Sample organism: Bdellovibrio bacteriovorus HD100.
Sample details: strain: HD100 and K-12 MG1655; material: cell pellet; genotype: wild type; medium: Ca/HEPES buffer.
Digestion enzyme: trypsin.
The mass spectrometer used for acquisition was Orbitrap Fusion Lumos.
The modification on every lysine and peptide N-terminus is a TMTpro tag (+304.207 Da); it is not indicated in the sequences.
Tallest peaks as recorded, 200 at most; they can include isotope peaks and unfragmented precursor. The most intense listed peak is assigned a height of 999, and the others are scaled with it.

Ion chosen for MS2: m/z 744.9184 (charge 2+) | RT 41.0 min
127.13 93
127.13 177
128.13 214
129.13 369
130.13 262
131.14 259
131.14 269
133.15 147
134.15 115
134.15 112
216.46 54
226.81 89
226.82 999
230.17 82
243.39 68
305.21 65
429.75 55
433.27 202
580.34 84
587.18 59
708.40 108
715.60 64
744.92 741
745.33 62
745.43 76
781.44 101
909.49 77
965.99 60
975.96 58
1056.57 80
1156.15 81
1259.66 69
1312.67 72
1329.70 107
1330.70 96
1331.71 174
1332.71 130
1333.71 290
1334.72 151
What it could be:
  QFQSNEK (confidence 95%)
PTMs: only the fixed ones
Elemental formula: C53[13C]14H107N13[15N]4O20
Backbone bonds with an ion: 4 of 6
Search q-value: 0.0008
Protein match: DUF4423 domain-containing protein (Bd1901, Q6MLV3)
Protein positions: 112-118
Taxon: Bdellovibrio bacteriovorus
Measured neutral mass: 1487.822 Da
Fragment ions: {"781.44": "y4", "1056.57": "y6", "433.27": "b1", "580.34": "b2", "708.40": "b3", "909.49": "b5", "744.92": "p^2+", "305.21": "cleaved tag", "127.13": "tag reporter", "127.13": "tag reporter", "128.13": "tag reporter", "129.13": "tag reporter", "130.13": "tag reporter", "131.14": "tag reporter", "131.14": "tag reporter", "133.15": "tag reporter", "134.15": "tag reporter", "134.15": "tag reporter"}